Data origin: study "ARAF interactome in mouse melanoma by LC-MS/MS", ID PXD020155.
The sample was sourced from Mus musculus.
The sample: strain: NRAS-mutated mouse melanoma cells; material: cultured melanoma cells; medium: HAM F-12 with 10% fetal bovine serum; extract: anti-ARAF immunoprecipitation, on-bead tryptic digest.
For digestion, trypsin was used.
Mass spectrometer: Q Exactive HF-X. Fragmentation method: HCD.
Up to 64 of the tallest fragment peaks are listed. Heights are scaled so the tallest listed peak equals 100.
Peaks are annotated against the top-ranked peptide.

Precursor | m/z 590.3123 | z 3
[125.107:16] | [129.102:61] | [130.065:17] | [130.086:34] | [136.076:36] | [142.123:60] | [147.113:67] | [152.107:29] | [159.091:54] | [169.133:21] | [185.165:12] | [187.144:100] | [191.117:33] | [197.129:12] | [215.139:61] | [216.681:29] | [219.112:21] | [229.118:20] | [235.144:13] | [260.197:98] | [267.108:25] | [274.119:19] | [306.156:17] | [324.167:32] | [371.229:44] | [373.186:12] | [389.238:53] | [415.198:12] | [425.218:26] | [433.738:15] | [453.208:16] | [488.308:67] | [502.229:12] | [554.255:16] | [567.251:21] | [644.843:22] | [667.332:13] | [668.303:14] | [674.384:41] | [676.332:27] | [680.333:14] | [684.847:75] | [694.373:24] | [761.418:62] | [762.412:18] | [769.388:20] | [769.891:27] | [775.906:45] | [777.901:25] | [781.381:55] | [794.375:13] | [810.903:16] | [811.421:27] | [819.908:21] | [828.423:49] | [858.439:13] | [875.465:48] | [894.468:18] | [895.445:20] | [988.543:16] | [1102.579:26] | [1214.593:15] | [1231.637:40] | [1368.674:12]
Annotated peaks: 187.144 (a2) | 260.197 (y2) | 684.847 (y11^2+) | 488.308 (y4) | 147.113 (y1) | 761.418 (y6) | 129.102 (y1-H2O) | 215.139 (b2) | 781.381 (b7) | 159.091 (W immonium) | 389.238 (y3) | 828.423 (y14^2+) | 875.465 (y7) | 371.229 (y3-H2O) | 674.384 (y5) | 1231.637 (y10) | 130.086 (y1-NH3) | 324.167 (SVH internal) | 676.332 (y11-NH3^2+) | 769.891 (y13-NH3^2+ isotope) | 1102.579 (y9) | 267.108 (HE internal) | 777.901 (y13^2+) | 819.908 (y14-NH3^2+) | 229.118 (VE internal) | 769.388 (y13-NH3^2+) | 274.119 (SW internal) | 894.468 (b8) | 306.156 (SVH-H2O internal) | 453.208 (SVHE internal) | 988.543 (y8) | 1214.593 (y10-NH3) | 667.332 (b6) | 858.439 (y7-NH3) | 197.129 (b2-H2O) | 1368.674 (y11) | 415.198 (WVE internal) | 373.186 (SWV internal) | 502.229 (SWVE internal)
Match: LTSVHENLNSWVELK
Probability correct: 0.99
Modified residues: none
Molecular formula: C79H125N21O25
Theoretical neutral mass: 1767.9155 Da
Precursor error: -0.3 ppm
Share of listed intensity explained: 71%
Bond coverage: 13 of 14
Protein: E3 ubiquitin-protein ligase MYCBP2 (Mycbp2, Q7TPH6)
Precursor neutral mass: 1767.915 Da